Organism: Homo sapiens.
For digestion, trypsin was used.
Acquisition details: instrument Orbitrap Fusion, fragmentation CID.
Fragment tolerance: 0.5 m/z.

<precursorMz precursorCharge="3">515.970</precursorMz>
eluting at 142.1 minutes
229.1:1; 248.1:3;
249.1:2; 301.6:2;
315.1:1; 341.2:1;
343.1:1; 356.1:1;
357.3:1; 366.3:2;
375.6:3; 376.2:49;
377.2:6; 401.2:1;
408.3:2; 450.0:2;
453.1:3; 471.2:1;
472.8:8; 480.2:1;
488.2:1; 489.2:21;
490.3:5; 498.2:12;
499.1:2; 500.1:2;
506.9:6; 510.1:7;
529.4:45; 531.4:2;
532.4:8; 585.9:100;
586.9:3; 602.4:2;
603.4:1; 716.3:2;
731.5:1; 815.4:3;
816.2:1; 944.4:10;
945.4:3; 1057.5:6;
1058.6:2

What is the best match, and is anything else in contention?
1. DMRQTVAVGVIK(+229.16) (probable)

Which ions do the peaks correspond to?
585.9  b11++
376.2  y1
529.4  b10++
489.2  y2
510.1  p-H2O+++
1057.5  b10
377.2  y1 isotope
490.3  y2 isotope
815.4  y6
1058.6  b10 isotope
366.3  b6++
816.2  y6 isotope